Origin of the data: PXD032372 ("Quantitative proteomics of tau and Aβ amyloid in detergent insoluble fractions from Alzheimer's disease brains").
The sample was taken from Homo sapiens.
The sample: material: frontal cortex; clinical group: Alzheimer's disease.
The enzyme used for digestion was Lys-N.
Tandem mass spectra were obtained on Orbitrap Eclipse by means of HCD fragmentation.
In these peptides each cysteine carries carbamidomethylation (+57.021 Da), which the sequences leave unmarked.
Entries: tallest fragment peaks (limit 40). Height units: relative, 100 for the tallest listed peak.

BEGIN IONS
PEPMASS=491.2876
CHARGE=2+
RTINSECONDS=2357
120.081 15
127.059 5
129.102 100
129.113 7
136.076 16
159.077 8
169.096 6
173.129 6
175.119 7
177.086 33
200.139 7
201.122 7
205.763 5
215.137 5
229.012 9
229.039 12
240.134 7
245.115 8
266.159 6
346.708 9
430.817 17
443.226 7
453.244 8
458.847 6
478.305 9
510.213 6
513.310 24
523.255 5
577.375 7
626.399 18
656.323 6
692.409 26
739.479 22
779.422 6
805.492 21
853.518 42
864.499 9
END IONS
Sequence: KHVIVDLSA
Confidence in the match: very high
Calculated monoisotopic mass: 980.5655 Da | Precursor mass error: -4.9 ppm | Explained intensity: 23% | Cleavages seen: 5 of 8 | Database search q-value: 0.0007 | Organism: Homo sapiens
Assigned peaks: 177.086 is y2 +SA, 266.159 is b2 +KH, 478.305 is b4 +VI, 577.375 is b5 +V, 692.409 is b6 +D, 346.708 is b6++, 805.492 is b7 +L, 159.077 is y2-H2O